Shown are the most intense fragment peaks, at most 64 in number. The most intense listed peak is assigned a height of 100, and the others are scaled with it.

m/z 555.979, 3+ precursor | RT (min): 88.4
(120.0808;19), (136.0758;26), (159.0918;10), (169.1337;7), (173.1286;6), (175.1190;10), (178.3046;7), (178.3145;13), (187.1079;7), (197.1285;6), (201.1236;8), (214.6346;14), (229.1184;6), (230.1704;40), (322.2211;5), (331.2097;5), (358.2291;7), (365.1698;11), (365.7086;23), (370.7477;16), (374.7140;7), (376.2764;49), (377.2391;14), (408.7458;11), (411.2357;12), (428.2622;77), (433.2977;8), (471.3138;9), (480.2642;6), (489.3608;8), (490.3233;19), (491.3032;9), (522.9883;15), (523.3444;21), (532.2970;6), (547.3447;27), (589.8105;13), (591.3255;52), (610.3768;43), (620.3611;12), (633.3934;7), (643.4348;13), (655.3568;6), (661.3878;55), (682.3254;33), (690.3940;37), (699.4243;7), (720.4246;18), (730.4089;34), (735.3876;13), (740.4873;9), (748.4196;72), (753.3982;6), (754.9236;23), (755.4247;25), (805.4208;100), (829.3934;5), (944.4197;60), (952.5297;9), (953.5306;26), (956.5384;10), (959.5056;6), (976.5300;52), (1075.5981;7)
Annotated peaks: 175.1190 is y1 +R, 331.2097 is y3 +VG, 428.2622 is y4 +P, 214.6346 is y4(2+), 591.3255 is y5 +Y, 690.3940 is y6 +V, 805.4208 is y7 +D, 377.2391 is b1 +(+229.16)-F, 490.3233 is b2 +L, 547.3447 is b3 +G, 661.3878 is b4 +N, 748.4196 is b5 +S, 976.5300 is b7 +ID, 1075.5981 is b8 +V, 411.2357 is y4-NH3, 730.4089 is b5-H2O, 959.5056 is b7-NH3, 633.3934 is a4, 720.4246 is a5, 169.1337 is internal PV-CO, 173.1286 is internal SI-CO, 197.1285 is internal PV, 201.1236 is internal SI, 229.1184 is internal ID, 120.0808 is immonium F, 136.0758 is immonium Y, 230.1704 is cleaved tag
Call: (+229.16)-FLGNSIDVYPVGR
Confidence: 99%
Mods: a TMT 6/10/11-plex tag on the N-terminus
Matched intensity: 57%
Neutral mass: 1664.915 Da
Residues whose order the peaks leave open: V11-G12
Apparently also in the isolation window: (+229.16)-SYSDFDISFK(+229.16) (3+, m/z 556.30): 376.2764 is y1, 480.2642 is b2, 523.3444 is y2, 610.3768 is y3, 682.3254 is b4, 829.3934 is b5, 944.4197 is b6

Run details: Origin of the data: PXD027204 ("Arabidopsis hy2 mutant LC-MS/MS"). The sample is from Arabidopsis thaliana. The sample: strain: Col-4; material: seedlings; genotype: wild type; medium: half-strength Murashige and Skoog, 1% sucrose, agar; fraction: 5. Protease: trypsin. Spectra were recorded on Orbitrap Fusion Lumos using HCD fragmentation.